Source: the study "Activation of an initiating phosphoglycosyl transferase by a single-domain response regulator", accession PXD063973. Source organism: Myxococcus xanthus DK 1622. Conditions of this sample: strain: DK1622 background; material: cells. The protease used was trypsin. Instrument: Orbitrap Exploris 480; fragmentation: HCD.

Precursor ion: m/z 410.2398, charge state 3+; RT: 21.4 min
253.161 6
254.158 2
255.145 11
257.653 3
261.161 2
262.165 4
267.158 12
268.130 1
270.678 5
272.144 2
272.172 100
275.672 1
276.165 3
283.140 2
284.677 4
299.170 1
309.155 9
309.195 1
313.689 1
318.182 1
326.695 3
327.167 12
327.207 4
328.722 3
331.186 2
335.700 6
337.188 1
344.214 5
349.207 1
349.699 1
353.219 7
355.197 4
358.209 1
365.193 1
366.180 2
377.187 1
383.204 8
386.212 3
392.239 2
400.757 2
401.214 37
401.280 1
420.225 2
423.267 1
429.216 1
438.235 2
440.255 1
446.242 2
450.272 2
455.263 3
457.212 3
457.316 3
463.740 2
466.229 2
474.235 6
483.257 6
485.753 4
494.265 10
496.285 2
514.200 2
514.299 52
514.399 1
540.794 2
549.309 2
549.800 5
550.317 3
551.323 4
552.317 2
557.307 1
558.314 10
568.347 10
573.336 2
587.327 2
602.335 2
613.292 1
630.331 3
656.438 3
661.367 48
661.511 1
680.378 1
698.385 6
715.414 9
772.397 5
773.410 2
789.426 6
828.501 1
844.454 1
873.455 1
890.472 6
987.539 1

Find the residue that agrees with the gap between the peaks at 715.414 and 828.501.
Delta = 113.087; match: leucine or isoleucine (L/I) (residue mass 113.084).

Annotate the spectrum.
y2+: 272.172
y3+: 401.214
y4+: 514.299
y4++: 257.653
y5+: 661.367
y5++: 331.186
y6+: 789.426
y7+: 890.472
y8++: 494.265
y9++: 558.314
b5+: 568.347
b5++: 284.677
b6+: 715.414
b6++: 358.209
b7+: 828.501
y2-NH3+: 255.145
y3-H2O+: 383.204
y4-H2O+: 496.285
y6-NH3+: 772.397
y6-H2O++: 386.212
y7-NH3+: 873.455
y8-NH3++: 485.753
y9-H2O++: 549.309
y9-NH3++: 549.800
b5-NH3+: 551.323
b5-H2O++: 275.672
b5-NH3++: 276.165
b6-NH3+: 698.385
b6-H2O++: 349.207
b6-NH3++: 349.699
FL internal: 261.161
PTQ-H2O internal: 309.155
PTQ internal: 327.167
KPTQ internal: 455.263
PTQF internal: 474.235

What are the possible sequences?
LKPTQFLEPR, probability 99%

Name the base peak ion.
The ion at m/z 272.172 is y2+, corresponding to the last 2 residues (PR), charge 1+.